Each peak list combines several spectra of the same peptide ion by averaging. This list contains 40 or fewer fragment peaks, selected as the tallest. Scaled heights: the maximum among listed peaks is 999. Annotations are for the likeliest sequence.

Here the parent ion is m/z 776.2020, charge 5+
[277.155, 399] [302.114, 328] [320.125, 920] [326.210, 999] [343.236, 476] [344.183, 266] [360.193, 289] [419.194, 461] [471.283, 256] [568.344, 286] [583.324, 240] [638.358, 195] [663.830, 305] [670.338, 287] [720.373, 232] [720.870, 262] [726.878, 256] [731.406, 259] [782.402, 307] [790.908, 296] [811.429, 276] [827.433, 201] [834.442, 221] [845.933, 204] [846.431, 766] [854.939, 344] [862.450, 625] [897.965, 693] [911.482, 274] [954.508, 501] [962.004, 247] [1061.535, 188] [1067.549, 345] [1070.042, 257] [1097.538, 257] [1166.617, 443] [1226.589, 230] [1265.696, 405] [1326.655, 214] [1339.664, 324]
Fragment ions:
y3-NH3: 326.21
y7: 846.43
y3: 343.24
b2: 277.16
y14++: 854.94
y11: 1339.66
y13-NH3++: 782.40
b11++: 663.83
y13++: 790.91
y11++: 670.34
y5: 568.34
b14-H2O++: 811.43
y15++: 911.48
int(ETL): 344.18
b12++ iso1: 720.87
y6: 731.41
y9: 1097.54
y18++: 1070.04
y12++: 726.88
y16++: 962.00
b12++: 720.37
y10: 1226.59
b11: 1326.66
y14-H2O++: 845.93
y18-NH3++: 1061.54
Top hit: YLFENFAVRGELVTVSETLQQILENHDYPQPVK, very strong, 99%
Modifications: none; Chemical formula: C177H270N44O54; Explained intensity: 57%; Protein match: 33 kDa chaperonin (hslO, P0A6Y5); Species: Escherichia coli; Order not fixed by the main ion series: Y1-L2, F3-E11, V13-V15, S16-E17, N25-H26, P29-Q30, P31-K33

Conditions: Sample source (organism): Escherichia coli. The fragments were produced by HCD.